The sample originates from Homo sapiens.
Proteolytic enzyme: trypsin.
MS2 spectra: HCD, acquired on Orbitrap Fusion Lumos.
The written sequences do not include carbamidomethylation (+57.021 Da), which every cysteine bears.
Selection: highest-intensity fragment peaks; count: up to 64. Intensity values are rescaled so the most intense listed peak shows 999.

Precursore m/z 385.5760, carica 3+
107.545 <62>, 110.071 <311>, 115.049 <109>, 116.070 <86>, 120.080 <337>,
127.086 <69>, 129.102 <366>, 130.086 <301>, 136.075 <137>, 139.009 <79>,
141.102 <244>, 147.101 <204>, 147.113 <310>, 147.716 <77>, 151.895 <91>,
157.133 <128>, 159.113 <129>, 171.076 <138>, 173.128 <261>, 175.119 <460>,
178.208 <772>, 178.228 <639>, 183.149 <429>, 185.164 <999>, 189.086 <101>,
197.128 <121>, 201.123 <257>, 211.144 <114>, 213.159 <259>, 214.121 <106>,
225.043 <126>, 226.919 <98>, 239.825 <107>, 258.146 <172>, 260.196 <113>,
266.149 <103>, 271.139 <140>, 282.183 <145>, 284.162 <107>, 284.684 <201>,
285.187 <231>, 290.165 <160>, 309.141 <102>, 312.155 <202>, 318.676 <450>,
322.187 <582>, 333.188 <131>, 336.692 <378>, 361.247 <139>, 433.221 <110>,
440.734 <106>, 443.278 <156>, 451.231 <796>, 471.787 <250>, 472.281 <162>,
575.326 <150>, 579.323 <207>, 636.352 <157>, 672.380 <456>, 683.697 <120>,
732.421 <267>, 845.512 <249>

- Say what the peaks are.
  y1-H2O (129.10), y1-NH3 (130.09), y1 (147.11), a2 (185.16), b2 (213.16), y2 (260.20), y3 (361.25), y7 2+ (471.79), y4-H2O (472.28), y5 (732.42), y6 (845.51)

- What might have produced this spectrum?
  LVPLK[+114.0429]ETIK
Match confidence: 0.99

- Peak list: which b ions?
  b2.

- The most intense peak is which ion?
  Peak m/z 185.164 -> a2: the first 2 residues (LV), charge 1+, minus CO.

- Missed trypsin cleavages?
  None present.

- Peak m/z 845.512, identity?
  The ion y6 gives the peak at m/z 845.512; it corresponds to the last 6 residues (LKETIK), charge 1+.